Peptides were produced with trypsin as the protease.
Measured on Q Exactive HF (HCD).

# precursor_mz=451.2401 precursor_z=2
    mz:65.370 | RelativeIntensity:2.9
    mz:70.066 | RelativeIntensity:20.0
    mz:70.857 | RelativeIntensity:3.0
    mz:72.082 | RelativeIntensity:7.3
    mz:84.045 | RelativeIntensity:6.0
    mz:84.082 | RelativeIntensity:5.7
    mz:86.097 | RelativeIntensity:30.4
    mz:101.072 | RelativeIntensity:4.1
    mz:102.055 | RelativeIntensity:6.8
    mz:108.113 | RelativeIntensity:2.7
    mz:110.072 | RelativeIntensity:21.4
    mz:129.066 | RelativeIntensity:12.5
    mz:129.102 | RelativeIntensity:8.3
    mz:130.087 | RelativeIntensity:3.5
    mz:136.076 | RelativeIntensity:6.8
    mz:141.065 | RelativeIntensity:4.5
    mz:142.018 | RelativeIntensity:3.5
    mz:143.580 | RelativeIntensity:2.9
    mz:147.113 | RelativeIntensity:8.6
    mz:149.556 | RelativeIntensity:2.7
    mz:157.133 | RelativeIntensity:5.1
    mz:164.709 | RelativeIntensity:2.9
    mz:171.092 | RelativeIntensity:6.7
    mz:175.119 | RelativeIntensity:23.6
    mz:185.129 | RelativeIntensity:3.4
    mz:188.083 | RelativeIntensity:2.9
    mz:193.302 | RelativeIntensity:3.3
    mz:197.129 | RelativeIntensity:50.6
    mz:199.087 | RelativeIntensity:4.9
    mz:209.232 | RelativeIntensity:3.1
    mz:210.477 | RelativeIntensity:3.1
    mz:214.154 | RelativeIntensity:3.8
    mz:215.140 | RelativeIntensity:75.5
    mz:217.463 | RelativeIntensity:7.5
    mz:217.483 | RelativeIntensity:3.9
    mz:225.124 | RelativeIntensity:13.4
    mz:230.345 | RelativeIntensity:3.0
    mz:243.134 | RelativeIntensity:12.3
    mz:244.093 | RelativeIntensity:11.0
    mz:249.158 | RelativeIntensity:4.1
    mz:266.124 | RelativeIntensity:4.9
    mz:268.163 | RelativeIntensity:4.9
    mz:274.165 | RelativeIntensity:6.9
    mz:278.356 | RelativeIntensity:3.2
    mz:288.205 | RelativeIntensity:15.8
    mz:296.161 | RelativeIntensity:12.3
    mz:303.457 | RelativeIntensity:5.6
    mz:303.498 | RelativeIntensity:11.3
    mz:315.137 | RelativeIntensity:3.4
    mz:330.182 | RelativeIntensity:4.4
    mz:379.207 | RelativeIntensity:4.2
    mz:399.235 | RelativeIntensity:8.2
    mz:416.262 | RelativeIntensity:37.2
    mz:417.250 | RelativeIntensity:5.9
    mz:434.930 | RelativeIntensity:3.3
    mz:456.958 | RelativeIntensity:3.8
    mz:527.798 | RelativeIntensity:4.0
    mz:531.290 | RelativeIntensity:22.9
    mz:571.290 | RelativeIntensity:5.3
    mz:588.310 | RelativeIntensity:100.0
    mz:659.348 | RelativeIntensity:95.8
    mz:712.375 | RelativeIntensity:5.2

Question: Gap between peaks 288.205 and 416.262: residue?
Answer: The match is glutamine (Q): gap 128.057, residue mass 128.059.

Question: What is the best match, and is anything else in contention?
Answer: ELAGDQLR [99%]

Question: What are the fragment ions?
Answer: {"175.119": "y1", "288.205": "y2", "416.262": "y3", "531.290": "y4", "588.310": "y5", "659.348": "y6", "243.134": "b2", "399.235": "y3-NH3", "571.290": "y5-NH3", "225.124": "b2-H2O", "296.161": "b3-H2O", "102.055": "a1", "215.140": "a2", "129.066": "int. AG", "157.133": "int. LA-CO", "185.129": "int. LA", "244.093": "int. DQ", "84.045": "imm(E-H2O)", "86.097": "imm(L/I)", "101.072": "imm(Q)"}

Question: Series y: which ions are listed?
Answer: y1, y2, y3, y4, y5 and y6.

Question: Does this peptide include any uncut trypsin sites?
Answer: None were missed.